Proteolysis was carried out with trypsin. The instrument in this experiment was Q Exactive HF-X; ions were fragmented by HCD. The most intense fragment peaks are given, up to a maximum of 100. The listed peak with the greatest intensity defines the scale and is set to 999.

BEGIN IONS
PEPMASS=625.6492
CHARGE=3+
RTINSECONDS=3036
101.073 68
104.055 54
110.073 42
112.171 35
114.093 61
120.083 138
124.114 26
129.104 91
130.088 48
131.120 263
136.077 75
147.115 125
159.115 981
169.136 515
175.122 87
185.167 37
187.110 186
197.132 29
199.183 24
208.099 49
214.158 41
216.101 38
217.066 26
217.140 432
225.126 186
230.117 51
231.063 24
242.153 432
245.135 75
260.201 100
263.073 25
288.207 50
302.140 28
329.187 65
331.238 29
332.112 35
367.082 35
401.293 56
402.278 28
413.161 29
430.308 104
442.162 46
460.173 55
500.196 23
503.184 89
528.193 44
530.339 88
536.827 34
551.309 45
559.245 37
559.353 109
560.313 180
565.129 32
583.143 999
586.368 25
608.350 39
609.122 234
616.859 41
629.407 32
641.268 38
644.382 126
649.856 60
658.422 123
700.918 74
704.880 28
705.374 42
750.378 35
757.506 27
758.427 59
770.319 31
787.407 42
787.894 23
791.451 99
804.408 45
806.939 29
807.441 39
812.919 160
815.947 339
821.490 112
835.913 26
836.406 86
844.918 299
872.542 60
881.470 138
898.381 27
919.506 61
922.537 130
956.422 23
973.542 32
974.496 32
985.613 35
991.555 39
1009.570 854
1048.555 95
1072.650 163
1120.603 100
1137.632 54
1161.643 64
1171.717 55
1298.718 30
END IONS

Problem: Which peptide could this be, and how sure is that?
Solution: SVDM[Oxidation]QHLEQFNELLR (prob. 0.99)

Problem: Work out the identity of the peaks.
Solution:
a2 159.12
y13^2 844.92
b2 187.11
y13-CH4SO^2 812.92
F immonium 120.08
y5 644.38
y6 791.45
y8 1048.56
y4 530.34
y1 175.12
y13-NH3^2 836.41
Q immonium 101.07
y9 1161.64
y7 919.51
y10^2 649.86
y3 401.29
M immonium 104.06
y2 288.21
DM[Oxidation]QH internal 528.19
H immonium 110.07
y12^2 787.41
y11-NH3^2 705.37
y11-H2O^2 704.88
b3 302.14
y13-H2O^2 835.91
b8 956.42
Probably co-isolated: IQSTYVEGLLK, 2+, precursor 625.86. Ions: y1 147.12, b2 242.15, y2 260.20, b3 329.19, y4 430.31, y5 559.35, y6 658.42, y7 821.49, y8 922.54, y9 1009.57, y10 1137.63